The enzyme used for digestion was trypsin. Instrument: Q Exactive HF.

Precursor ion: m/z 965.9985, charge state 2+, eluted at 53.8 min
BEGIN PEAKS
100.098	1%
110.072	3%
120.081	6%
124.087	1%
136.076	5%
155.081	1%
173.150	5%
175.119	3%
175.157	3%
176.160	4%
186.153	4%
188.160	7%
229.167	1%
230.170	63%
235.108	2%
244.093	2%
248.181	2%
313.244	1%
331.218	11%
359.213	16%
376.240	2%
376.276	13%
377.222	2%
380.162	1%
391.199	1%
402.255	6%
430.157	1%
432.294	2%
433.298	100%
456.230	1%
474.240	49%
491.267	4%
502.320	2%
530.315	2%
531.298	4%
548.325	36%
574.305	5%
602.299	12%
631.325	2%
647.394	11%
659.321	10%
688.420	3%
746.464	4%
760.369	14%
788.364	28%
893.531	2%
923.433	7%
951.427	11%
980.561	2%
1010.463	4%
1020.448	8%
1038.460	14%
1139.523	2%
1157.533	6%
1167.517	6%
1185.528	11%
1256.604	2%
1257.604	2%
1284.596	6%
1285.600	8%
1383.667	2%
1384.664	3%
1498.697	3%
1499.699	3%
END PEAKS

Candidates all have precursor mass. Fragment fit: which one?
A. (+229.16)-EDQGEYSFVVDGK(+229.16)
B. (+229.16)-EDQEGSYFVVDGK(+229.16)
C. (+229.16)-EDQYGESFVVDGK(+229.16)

Candidate A: (+229.16)-EDQGEYSFVVDGK(+229.16). Matched fragment ions of the b and y series: 18 for A, 15 for B and 16 for C.

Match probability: 0.99
Peak identities: 376.276 = y1 +K(+229.16); 433.298 = y2 +G; 548.325 = y3 +D; 647.394 = y4 +V; 746.464 = y5 +V; 893.531 = y6 +F; 980.561 = y7 +S; 359.213 = b1 +(+229.16)-E; 474.240 = b2 +D; 602.299 = b3 +Q; 659.321 = b4 +G; 788.364 = b5 +E; 951.427 = b6 +Y; 1038.460 = b7 +S; 1185.528 = b8 +F; 1284.596 = b9 +V; 1383.667 = b10 +V; 1498.697 = b11 +D; 530.315 = y3-H2O; 531.298 = y3-NH3; 456.230 = b2-H2O; 1020.448 = b7-H2O; 1167.517 = b8-H2O; 331.218 = a1; 574.305 = a3; 631.325 = a4; 760.369 = a5; 923.433 = a6; 1010.463 = a7; 1157.533 = a8; 1256.604 = a9; 235.108 = int(SF); 244.093 = int(DQ); 430.157 = int(DQGE); 120.081 = F immonium; 136.076 = Y immonium; 230.170 = tag ion; 1257.604 = a9 isotope; 1285.600 = b9 isotope; 1384.664 = b10 isotope; 1499.699 = b11 isotope